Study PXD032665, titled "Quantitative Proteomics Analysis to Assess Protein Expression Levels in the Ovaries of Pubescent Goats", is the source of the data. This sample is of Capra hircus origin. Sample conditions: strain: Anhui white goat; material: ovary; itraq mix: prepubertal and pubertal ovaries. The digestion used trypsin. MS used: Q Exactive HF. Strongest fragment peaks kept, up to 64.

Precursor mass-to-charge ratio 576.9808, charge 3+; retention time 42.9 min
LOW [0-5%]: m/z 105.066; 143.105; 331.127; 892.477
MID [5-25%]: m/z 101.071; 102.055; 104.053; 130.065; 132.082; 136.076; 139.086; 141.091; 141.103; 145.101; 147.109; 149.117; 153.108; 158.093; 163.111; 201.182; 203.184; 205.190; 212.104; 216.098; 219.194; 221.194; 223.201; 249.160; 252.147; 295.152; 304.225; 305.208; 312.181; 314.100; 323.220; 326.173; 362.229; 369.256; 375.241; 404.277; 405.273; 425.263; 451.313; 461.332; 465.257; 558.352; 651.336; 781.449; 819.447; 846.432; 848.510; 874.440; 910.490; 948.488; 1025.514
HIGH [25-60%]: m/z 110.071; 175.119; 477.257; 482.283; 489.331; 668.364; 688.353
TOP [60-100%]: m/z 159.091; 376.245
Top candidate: (+304.21)-ALSQDELWGLHR
Match probability: 99%
Modifications: an iTRAQ 8-plex tag on the N-terminus | Elemental formula: C70[13C]7H121N22[15N]O22 | Cleavages seen: 10 of 11 | Order not shown by the fragments: S3-Q4
Assignments: 101.071 imm Q, 102.055 imm E, 110.071 imm H, 158.093 y1-NH3, 159.091 imm W, 175.119 y1, 216.098 internal SQ, 295.152 y2-NH3, 312.181 y2, 326.173 y5-NH3^2, 331.127 internal SQD, 376.245 b1, 425.263 y3, 461.332 a2, 465.257 y4-NH3, 482.283 y4, 489.331 b2, 558.352 b3-H2O, 651.336 y5-NH3, 668.364 y5, 781.449 y6, 819.447 b5, 892.477 y7-H2O, 910.490 y7, 948.488 b6, 1025.514 y8